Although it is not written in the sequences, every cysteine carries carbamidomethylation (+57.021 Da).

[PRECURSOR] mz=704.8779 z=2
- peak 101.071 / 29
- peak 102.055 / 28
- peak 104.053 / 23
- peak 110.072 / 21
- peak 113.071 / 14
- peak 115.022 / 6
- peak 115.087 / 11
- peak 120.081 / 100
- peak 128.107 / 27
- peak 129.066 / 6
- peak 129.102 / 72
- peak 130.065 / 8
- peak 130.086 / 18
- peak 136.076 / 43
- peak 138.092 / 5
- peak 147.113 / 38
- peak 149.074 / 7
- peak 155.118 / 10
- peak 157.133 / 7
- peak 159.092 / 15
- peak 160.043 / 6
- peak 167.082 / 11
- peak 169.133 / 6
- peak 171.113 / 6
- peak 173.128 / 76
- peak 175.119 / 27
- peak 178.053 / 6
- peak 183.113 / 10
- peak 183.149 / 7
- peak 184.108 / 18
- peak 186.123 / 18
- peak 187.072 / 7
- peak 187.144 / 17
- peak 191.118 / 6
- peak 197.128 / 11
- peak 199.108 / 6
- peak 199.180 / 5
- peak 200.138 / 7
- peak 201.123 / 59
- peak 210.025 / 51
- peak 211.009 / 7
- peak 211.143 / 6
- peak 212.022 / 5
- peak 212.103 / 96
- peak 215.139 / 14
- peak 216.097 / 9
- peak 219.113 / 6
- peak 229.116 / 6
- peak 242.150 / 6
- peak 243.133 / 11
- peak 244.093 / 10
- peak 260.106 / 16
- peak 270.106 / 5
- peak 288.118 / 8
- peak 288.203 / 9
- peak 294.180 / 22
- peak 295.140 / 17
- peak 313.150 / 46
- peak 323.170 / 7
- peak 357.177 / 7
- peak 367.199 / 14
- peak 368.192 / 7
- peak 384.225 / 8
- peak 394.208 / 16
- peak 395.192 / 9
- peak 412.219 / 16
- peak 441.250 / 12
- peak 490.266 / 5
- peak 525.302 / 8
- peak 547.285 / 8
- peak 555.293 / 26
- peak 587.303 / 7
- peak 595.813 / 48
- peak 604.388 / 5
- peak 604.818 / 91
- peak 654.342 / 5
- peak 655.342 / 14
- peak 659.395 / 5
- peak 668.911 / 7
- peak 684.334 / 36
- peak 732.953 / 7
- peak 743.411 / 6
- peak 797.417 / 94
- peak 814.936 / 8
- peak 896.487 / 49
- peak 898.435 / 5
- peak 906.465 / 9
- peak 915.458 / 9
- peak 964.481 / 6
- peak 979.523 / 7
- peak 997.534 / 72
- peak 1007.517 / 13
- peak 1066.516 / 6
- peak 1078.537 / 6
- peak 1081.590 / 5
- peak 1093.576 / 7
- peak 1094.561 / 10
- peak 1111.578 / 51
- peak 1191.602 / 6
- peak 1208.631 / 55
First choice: VTPNTVLENFFK (0.99)
PTMs: none
Calculated mass: 1407.7398 Da
Error: +1.0 ppm
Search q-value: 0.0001
Protein: Ceramide synthase 3 (CERS3, Q8IU89)
Measured neutral mass: 1407.741 Da
Residues the ladder does not order: none
Fragment matches:
147.113 → y1 +K
294.180 → y2 +F
441.250 → y3 +F
555.293 → y4 +N
684.334 → y5 +E
797.417 → y6 +L
896.487 → y7 +V
997.534 → y8 +T
1111.578 → y9 +N
1208.631 → y10 +P
604.818 → y10++
655.342 → y11++ +T
201.123 → b2 +VT
412.219 → b4 +PN
129.102 → y1-H2O
130.086 → y1-NH3
979.523 → y8-H2O
490.266 → y8-H2O++
1093.576 → y9-H2O
547.285 → y9-H2O++
1191.602 → y10-NH3
595.813 → y10-H2O++
183.113 → b2-H2O
394.208 → b4-H2O
395.192 → b4-NH3
173.128 → a2
384.225 → a4
171.113 → TP-CO internal
184.108 → PN-CO internal
199.108 → TP internal
212.103 → PN internal
215.139 → LE-CO internal
216.097 → NT internal
243.133 → LE internal
244.093 → EN internal
295.140 → TPN-H2O internal
313.150 → TPN internal
357.177 → LEN internal
525.302 → PNTVL internal
654.342 → PNTVLE internal
102.055 → imm. E
120.081 → imm. F

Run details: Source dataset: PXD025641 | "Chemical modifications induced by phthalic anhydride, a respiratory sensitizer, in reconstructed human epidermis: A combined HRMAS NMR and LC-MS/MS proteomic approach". Organism(s): Homo sapiens. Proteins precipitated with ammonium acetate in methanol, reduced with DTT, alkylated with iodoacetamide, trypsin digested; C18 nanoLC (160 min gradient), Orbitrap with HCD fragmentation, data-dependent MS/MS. Sample conditions: material: reconstructed human epidermis. The digestion used trypsin. The instrument in this experiment was Q Exactive HF.